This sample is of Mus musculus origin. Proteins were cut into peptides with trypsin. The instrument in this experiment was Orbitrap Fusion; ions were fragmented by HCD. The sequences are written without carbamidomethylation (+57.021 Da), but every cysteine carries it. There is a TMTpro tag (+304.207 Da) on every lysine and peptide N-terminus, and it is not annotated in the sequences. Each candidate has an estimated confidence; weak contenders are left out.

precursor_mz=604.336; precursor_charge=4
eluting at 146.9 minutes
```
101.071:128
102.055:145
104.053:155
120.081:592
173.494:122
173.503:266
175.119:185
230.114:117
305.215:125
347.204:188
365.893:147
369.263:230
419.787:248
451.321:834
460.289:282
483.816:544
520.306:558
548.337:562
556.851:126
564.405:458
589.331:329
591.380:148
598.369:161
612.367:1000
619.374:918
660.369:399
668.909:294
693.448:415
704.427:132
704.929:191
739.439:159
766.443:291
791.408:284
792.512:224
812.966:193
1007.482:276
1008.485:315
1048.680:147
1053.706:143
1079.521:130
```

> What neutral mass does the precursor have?
Take the m/z, subtract 1.00728, multiply what remains by 4, and you get 2413.315 Da.

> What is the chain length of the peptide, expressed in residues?
The peptide is 16 residues long.

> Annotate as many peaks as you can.
175.119: y1
347.204: y3
460.289: y4
589.331: y5
660.369: y6
791.408: y7
1007.482: y9
369.263: b1^2
419.787: b2^2
483.816: b3^2
548.337: b4^2
612.367: b5^2
668.909: b6^2
704.427: b7^2
230.114: TQ internal
101.071: immonium Q
102.055: immonium E
104.053: immonium M
305.215: whole tag
704.929: b7^2 isotope
1008.485: y9 isotope

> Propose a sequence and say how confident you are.
KTQEQLASEMAELTAR
Estimated probability: 99%

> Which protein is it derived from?
Moesin (Msn, P26041), residues 412 to 427.